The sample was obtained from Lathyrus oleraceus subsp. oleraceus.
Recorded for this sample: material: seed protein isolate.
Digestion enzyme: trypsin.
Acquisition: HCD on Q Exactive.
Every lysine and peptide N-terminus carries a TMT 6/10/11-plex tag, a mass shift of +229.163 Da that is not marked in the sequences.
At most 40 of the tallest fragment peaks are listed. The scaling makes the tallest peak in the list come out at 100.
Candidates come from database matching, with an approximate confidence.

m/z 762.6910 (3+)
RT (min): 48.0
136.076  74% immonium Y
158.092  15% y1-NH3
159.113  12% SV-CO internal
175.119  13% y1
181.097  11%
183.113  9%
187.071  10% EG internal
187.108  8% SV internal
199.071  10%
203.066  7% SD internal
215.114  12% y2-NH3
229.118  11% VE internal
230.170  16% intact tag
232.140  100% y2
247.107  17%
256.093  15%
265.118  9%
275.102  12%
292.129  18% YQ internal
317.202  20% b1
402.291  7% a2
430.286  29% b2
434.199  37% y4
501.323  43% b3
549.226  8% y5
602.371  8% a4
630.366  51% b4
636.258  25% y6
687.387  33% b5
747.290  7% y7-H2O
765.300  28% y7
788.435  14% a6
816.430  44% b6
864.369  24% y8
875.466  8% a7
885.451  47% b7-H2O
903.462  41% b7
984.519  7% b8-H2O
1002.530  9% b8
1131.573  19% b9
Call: SLAEGESVEYQVESDSDGR
Confidence: secure
Chemical formula: C91[13C]4H149N24[15N]O40
Calculated mass: 2285.0498 Da
Cleavages seen: 16 of 18
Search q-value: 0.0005
From protein: Uncharacterized protein (KIW84_073946, A0A9D4VQJ5)
Position in protein: 44-62
Protein's organism: Pisum sativum
Residues whose order the peaks leave open: Y10-Q11, S16-D17